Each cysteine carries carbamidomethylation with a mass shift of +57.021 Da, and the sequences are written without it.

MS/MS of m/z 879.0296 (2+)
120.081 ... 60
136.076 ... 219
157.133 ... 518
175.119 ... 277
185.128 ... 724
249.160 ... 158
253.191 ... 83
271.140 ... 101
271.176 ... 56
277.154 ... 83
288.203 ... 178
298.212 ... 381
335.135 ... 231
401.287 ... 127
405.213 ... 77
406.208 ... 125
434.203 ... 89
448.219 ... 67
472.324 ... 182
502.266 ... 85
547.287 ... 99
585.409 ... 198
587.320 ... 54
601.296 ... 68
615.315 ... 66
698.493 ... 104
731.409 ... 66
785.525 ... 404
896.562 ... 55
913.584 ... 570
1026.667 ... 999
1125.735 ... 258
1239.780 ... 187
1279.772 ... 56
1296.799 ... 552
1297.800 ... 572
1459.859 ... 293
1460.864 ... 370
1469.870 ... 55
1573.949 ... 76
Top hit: AIIYGNVLQSILAIIR, high, 90%
Modified residues: none | Monoisotopic mass: 1756.0611 Da | Error: -9.4 ppm | Matched intensity: 92% | Bond coverage: 14 of 15 | Protein match: Guanine nucleotide-binding protein G(t) subunit alpha-2 (GNAT2, P19087) | Location: 71-86 | Protein's organism: Homo sapiens | Order not shown by the fragments: A1-I2
Fragment annotation:
120.081 ... 60 <none>
136.076 ... 219 <imm Y>
157.133 ... 518 <a2>
175.119 ... 277 <y1>
185.128 ... 724 <b2>
249.160 ... 158 <internal IY-CO>
253.191 ... 83 <none>
271.140 ... 101 <internal GNV>
271.176 ... 56 <y2-NH3>
277.154 ... 83 <internal IY>
288.203 ... 178 <y2>
298.212 ... 381 <b3>
335.135 ... 231 <internal YGN>
401.287 ... 127 <y3>
405.213 ... 77 <none>
406.208 ... 125 <none>
434.203 ... 89 <internal YGNV>
448.219 ... 67 <internal IYGN>
472.324 ... 182 <y4>
502.266 ... 85 <none>
547.287 ... 99 <none>
585.409 ... 198 <y5>
587.320 ... 54 <none>
601.296 ... 68 <none>
615.315 ... 66 <b6-NH3>
698.493 ... 104 <y6>
731.409 ... 66 <b7>
785.525 ... 404 <y7>
896.562 ... 55 <y8-NH3>
913.584 ... 570 <y8>
1026.667 ... 999 <y9>
1125.735 ... 258 <y10>
1239.780 ... 187 <y11>
1279.772 ... 56 <y12-NH3>
1296.799 ... 552 <y12>
1297.800 ... 572 <y12 13C>
1459.859 ... 293 <y13>
1460.864 ... 370 <y13 13C>
1469.870 ... 55 <b14>
1573.949 ... 76 <none>

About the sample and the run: Sample source (organism): Homo sapiens. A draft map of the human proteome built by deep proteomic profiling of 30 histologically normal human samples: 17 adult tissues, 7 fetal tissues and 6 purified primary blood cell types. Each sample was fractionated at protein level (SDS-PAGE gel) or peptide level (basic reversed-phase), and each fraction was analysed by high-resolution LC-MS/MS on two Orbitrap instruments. Sample details: clinical group: histologically normal; time: adult; material: retina; extract: SDS-PAGE gel protein fractionation; method: gel fractionation, LTQ Orbitrap Velos; fraction: 18. The peptides result from digestion with trypsin. Ions fragmented via HCD.